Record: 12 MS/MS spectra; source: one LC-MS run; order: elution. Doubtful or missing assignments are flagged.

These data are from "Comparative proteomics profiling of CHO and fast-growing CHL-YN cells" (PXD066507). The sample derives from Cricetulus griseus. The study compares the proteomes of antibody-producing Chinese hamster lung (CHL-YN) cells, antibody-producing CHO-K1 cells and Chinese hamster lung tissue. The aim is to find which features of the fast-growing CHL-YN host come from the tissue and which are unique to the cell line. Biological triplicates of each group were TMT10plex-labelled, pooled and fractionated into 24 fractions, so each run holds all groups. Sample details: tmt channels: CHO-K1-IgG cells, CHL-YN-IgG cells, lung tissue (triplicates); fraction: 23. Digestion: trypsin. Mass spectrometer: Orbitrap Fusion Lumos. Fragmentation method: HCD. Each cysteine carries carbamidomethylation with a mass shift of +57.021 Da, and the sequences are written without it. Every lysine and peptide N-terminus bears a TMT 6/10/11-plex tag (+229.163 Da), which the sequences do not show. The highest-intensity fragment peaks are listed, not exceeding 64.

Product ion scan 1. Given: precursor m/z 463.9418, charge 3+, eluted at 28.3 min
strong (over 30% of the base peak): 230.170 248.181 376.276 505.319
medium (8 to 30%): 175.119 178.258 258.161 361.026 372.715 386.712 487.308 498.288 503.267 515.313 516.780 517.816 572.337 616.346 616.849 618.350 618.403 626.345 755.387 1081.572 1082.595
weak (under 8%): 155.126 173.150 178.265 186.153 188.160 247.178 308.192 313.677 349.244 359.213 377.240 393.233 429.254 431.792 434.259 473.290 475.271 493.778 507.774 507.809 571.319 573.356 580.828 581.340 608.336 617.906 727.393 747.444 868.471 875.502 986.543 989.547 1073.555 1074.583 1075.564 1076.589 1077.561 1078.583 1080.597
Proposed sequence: ERQELEK
Estimated probability: 0.70
Could also be: ERQEIEK (0.30)
What each peak is (first sequence): intact tag = 230.17, b2 2+ = 258.16, b3-NH3 2+ = 313.68, b1 = 359.21, y1 = 376.28, b4 2+ = 386.71, y5-H2O 2+ = 429.25, y2-H2O = 487.31, b2-NH3 = 498.29, y2 = 505.32, b6 2+ = 507.77, b2 = 515.31, y3 = 618.40, b3-NH3 = 626.35, y4 = 747.44, b4-NH3 = 755.39, b5-NH3 = 868.47, y5 = 875.50

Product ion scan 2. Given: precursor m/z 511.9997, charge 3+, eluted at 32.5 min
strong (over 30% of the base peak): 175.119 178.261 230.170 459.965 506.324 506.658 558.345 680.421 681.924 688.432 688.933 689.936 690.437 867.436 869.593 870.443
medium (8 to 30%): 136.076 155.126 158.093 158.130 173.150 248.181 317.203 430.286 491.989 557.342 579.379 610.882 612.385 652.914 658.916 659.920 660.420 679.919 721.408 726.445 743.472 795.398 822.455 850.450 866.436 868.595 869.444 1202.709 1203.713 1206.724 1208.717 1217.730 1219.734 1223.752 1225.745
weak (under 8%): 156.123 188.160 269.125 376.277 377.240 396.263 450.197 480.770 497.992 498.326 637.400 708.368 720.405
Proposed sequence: FGKPNKR
Estimated probability: 0.75
Could also be: none close
What each peak is: y1-NH3 = 158.09, y1 = 175.12, intact tag = 230.17, b1 = 377.24, b3 2+ = 396.26, p-NH3 3+ = 506.32, p-NH3 3+ M+1 = 506.66, y6 2+ = 579.38, y4-NH3 = 726.45, y4 = 743.47

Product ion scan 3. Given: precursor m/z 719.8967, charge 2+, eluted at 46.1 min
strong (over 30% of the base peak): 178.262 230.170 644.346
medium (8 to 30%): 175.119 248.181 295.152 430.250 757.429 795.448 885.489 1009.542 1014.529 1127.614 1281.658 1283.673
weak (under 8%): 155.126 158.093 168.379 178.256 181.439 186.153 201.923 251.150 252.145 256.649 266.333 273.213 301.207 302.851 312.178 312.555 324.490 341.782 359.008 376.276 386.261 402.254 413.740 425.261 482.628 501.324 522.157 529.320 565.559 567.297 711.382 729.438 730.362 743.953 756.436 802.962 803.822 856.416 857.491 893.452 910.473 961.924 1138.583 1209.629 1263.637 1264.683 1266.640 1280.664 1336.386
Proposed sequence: AEVDLQELHR
Estimated probability: 0.99
Could also be: none close
What each peak is: y1-NH3 = 158.09, y1 = 175.12, intact tag = 230.17, internal LH = 251.15, a1 = 273.21, y2-NH3 = 295.15, b1 = 301.21, y2 = 312.18, a2 = 402.25, y3 = 425.26, b2 = 430.25, a3 = 501.32, b3 = 529.32, b4 = 644.35, p-NH3 2+ = 711.38, a5 = 729.44, b5 = 757.43, y6 = 795.45, a6 = 857.49, b6 = 885.49, y7-NH3 = 893.45, y7 = 910.47, y8 = 1009.54, b7 = 1014.53, b8 = 1127.61, y9 = 1138.58, b9 = 1264.68

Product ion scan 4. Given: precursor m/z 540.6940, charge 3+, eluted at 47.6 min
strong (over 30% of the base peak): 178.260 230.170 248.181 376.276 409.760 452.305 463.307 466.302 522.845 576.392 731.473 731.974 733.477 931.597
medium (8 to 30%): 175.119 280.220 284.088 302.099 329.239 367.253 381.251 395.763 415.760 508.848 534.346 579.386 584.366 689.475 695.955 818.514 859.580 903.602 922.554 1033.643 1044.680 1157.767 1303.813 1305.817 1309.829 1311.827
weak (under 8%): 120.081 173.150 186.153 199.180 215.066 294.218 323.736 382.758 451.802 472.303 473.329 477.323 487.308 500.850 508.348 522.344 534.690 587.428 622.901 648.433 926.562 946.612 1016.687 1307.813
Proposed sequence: KSSGLIISK
Estimated probability: 0.99
Could also be: none close
What each peak is: intact tag = 230.17, b1 2+ = 294.22, y1 = 376.28, b3 2+ = 381.25, b4 2+ = 409.76, y2 = 463.31, b5 2+ = 466.30, b6 2+ = 522.85, p-H2O 3+ = 534.69, y3 = 576.39, b7 2+ = 579.39, b1 = 587.43, b8 2+ = 622.90, y4 = 689.48, b4 = 818.51, y6 = 859.58, a5 = 903.60, b5 = 931.60, y7 = 946.61, a6 = 1016.69, y8 = 1033.64, b6 = 1044.68, b7 = 1157.77

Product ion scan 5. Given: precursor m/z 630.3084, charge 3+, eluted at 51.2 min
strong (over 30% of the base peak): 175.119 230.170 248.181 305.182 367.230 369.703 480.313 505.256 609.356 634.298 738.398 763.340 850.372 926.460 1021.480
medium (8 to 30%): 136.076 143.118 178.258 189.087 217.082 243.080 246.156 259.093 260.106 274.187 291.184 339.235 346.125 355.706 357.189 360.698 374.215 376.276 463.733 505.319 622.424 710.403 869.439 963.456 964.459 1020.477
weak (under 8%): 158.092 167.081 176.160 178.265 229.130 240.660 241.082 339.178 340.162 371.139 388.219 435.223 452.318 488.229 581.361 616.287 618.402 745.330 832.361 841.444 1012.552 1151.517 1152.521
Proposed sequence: HLEEMGLSEEMQAR
Estimated probability: 0.99
Could also be: none close
What each peak is: y1-NH3 = 158.09, y1 = 175.12, internal SE-CO = 189.09, internal SE = 217.08, y2-NH3 = 229.13, intact tag = 230.17, b2 2+ = 240.66, internal EE-H2O = 241.08, y2 = 246.16, internal EE = 259.09, internal MQ = 260.11, b3 2+ = 305.18, a1 = 339.24, internal SEE = 346.13, y3-NH3 = 357.19, b4-H2O 2+ = 360.70, b1 = 367.23, b4 2+ = 369.70, y3 = 374.22, b5 2+ = 435.22, a2 = 452.32, b6 2+ = 463.73, b2 = 480.31, y4-NH3 = 488.23, y4 = 505.26, a3 = 581.36, b3 = 609.36, y5-H2O = 616.29, y5 = 634.30, a4 = 710.40, b4 = 738.40, y6-H2O = 745.33, y6 = 763.34, y7-H2O = 832.36, a5 = 841.44, y7 = 850.37, b5 = 869.44, b6 = 926.46, y8 = 963.46, y9 = 1020.48, y10 = 1151.52, y10 M+1 = 1152.52

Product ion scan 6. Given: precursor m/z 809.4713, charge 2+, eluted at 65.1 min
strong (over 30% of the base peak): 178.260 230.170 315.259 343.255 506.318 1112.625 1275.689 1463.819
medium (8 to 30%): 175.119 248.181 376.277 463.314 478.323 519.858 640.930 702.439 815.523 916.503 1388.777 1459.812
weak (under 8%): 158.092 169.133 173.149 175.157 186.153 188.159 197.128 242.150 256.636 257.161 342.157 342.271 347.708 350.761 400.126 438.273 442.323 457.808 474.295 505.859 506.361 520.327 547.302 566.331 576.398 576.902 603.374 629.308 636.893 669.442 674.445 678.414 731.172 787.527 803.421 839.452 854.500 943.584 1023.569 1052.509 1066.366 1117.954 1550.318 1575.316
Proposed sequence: LYPVLQQCLVR
Estimated probability: 0.99
Could also be: none close
What each peak is: y1-NH3 = 158.09, internal PV-CO = 169.13, y1 = 175.12, internal PV = 197.13, intact tag = 230.17, internal LQ = 242.15, y2-NH3 = 257.16, a1 = 315.26, b1 = 343.26, internal PVLQ = 438.27, a2 = 478.32, b2 = 506.32, y4 = 547.30, internal PVLQQ = 566.33, b3 = 603.37, a4 = 674.45, b4 = 702.44, a5 = 787.53, y6 = 803.42, b5 = 815.52, y7 = 916.50, b6 = 943.58, y9 = 1112.63, y10 = 1275.69

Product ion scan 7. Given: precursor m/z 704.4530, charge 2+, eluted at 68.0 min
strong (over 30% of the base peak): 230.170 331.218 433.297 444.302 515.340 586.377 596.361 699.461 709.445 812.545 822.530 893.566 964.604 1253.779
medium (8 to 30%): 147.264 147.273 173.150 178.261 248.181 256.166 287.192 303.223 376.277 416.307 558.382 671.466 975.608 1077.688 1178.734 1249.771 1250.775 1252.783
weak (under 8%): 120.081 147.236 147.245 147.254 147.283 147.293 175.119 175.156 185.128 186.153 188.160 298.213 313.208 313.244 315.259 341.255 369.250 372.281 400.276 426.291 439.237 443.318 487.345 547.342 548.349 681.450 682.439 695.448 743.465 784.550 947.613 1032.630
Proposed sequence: TIAALIYGK
Estimated probability: 0.99
Could also be: none close
What each peak is: internal IA = 185.13, intact tag = 230.17, internal IAA = 256.17, internal ALI = 298.21, a1 = 303.22, b1 = 331.22, internal IAAL = 369.25, y1 = 376.28, a2 = 416.31, b2-H2O = 426.29, y2 = 433.30, b2 = 444.30, a3 = 487.35, b3 = 515.34, a4 = 558.38, b4 = 586.38, y3 = 596.36, a5 = 671.47, b5-H2O = 681.45, p-H2O 2+ = 695.45, b5 = 699.46, y4 = 709.45, a6 = 784.55, b6 = 812.55, y5 = 822.53, y6 = 893.57, a7 = 947.61, y7 = 964.60, b7 = 975.61, b8 = 1032.63, y8 = 1077.69

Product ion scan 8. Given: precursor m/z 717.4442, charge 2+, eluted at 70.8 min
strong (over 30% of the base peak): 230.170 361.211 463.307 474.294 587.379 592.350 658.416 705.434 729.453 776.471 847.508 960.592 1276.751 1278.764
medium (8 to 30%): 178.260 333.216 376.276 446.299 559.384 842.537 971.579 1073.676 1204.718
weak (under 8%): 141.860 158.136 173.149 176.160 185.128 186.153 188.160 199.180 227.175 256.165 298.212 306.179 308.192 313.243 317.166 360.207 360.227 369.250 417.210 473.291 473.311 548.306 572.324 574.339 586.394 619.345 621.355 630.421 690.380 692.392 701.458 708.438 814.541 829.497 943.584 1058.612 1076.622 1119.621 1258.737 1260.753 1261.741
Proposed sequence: MLIAALESK
Estimated probability: 0.99
Could also be: none close
What each peak is: internal IA = 185.13, internal LI-CO = 199.18, internal LI = 227.18, intact tag = 230.17, internal IAA = 256.17, internal LIA = 298.21, a1 = 333.22, b1 = 361.21, internal LIAA = 369.25, y1 = 376.28, a2 = 446.30, y2 = 463.31, b2 = 474.29, a3 = 559.38, y3-H2O = 574.34, b3 = 587.38, y3 = 592.35, a4 = 630.42, b4 = 658.42, a5 = 701.46, y4 = 705.43, p-H2O 2+ = 708.44, b5 = 729.45, y5 = 776.47, a6 = 814.54, y6-H2O = 829.50, b6 = 842.54, y6 = 847.51, a7 = 943.58, y7 = 960.59, b7 = 971.58, b8 = 1058.61, y8 = 1073.68

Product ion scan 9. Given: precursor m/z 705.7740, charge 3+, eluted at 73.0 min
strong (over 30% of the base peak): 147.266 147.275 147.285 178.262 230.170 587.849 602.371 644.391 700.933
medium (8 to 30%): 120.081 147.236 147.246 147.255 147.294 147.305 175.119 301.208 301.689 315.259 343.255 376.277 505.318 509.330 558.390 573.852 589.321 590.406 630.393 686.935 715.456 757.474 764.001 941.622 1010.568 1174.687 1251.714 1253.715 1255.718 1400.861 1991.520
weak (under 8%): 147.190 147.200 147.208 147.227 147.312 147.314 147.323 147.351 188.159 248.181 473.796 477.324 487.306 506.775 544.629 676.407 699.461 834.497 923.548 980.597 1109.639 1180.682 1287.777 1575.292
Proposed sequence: LMDKVELLLPEK
Estimated probability: 0.99
Could also be: none close
What each peak is: intact tag = 230.17, y3 2+ = 301.69, a1 = 315.26, b1 = 343.26, y1 = 376.28, b4 2+ = 473.80, y2-H2O = 487.31, y2 = 505.32, b6 2+ = 587.85, b3 = 589.32, y3 = 602.37, b7 2+ = 644.39, internal KVEL = 699.46, b8 2+ = 700.93, y4 = 715.46, b9 2+ = 757.47, y9 2+ = 764.00, y6 = 941.62, b6 = 1174.69, b7 = 1287.78, b8 = 1400.86

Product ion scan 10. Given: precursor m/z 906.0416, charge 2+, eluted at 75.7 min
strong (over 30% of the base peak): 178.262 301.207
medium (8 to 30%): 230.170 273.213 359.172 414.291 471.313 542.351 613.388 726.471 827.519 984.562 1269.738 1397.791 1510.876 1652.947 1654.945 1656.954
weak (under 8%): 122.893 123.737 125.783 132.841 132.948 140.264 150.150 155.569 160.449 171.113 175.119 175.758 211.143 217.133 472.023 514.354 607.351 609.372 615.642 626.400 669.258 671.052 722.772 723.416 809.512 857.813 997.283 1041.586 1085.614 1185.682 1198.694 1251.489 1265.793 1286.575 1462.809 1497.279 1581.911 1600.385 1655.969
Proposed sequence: ALGAALTPFNPLAGLR
Estimated probability: 0.99
Could also be: none close
What each peak is: internal LG = 171.11, y1 = 175.12, internal PL = 211.14, intact tag = 230.17, a1 = 273.21, b1 = 301.21, internal PFN = 359.17, b2 = 414.29, b3 = 471.31, a4 = 514.35, b4 = 542.35, y6-NH3 = 609.37, b5 = 613.39, y6 = 626.40, y7-NH3 = 723.42, b6 = 726.47, b7-H2O = 809.51, b7 = 827.52, y9 = 984.56, y10 = 1085.61, b10 = 1185.68, y11 = 1198.69, y12 = 1269.74, y14 = 1397.79, y15 = 1510.88

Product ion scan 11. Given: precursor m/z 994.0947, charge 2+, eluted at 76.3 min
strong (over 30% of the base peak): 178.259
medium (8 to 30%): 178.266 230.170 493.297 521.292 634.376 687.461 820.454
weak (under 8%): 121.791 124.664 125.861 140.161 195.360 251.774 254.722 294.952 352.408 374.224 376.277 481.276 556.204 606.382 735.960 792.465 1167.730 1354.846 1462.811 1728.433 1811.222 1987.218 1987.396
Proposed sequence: SGFLWPGLNVPLTK
Estimated probability: 0.90
Could also be: none close
What each peak is: intact tag = 230.17, b2 = 374.22, y1 = 376.28, internal PGLNV = 481.28, a3 = 493.30, b3 = 521.29, a4 = 606.38, b4 = 634.38, y4 = 687.46, a5 = 792.47, b5 = 820.45, y9 = 1167.73

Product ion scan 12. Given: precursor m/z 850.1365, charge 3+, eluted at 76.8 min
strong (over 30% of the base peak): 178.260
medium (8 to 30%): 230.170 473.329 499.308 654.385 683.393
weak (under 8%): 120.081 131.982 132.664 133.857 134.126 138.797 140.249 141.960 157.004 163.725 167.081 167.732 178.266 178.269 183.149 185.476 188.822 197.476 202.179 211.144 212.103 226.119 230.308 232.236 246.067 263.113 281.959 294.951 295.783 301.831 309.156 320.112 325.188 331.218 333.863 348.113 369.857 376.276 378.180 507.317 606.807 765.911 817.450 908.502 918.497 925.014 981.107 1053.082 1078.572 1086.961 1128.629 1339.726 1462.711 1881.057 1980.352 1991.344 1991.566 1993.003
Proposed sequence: TPAPSPQTSLPNPITYFMK
Estimated probability: 0.99
Could also be: none close
What each peak is: immonium F = 120.08, intact tag = 230.17, internal PNP = 309.16, internal LPN = 325.19, b1 = 331.22, y1 = 376.28, b3 = 499.31, y2 = 507.32, y3 = 654.39, b5 = 683.39, y4 = 817.45, b7 = 908.50, y5 = 918.50, b9-H2O = 1078.57, y7 = 1128.63, y9 = 1339.73